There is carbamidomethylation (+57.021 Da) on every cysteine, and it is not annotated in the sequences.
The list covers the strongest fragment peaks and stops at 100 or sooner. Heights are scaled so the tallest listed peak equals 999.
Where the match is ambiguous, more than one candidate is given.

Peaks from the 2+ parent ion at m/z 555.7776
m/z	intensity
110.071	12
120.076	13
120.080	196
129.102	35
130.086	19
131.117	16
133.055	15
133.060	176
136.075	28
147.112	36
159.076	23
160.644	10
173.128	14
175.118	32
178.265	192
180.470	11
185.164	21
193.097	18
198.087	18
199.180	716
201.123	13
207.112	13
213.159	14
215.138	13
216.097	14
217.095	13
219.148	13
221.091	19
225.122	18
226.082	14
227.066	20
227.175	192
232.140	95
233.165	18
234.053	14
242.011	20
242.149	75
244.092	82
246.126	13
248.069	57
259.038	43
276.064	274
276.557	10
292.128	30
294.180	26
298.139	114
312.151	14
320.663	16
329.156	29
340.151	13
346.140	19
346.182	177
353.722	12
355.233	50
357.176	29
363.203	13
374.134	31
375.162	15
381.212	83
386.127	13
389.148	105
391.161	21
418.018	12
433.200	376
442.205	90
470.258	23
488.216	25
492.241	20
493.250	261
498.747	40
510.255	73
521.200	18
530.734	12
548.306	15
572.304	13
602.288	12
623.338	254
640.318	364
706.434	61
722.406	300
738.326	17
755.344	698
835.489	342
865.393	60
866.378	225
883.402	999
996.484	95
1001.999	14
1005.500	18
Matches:
1. DCLVLQ(deam)SFK, probability 99%
Chemical formula: C49H79N11O16S
Theoretical neutral mass: 1109.5427 Da
Mass error: -1.8 ppm
Share of listed intensity explained: 24%
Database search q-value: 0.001
Matched peaks: {"y7": 835.489, "y6": 722.406, "b2": 276.064, "y5": 623.338, "imm. F": 120.080, "b3": 389.148, "y3": 381.212, "y4": 510.255, "a2": 248.069, "y1": 147.112, "y1-H2O": 129.102, "y2": 294.180, "b4": 488.216, "y4-H2O": 492.241, "y1-NH3": 130.086, "y3-H2O": 363.203}

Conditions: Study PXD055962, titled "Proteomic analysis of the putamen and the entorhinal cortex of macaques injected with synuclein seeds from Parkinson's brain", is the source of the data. Recorded for this sample: organism: Papio (baboon). Digestion enzyme: trypsin. Precursors were fragmented using HCD; instrument: Orbitrap Fusion Lumos.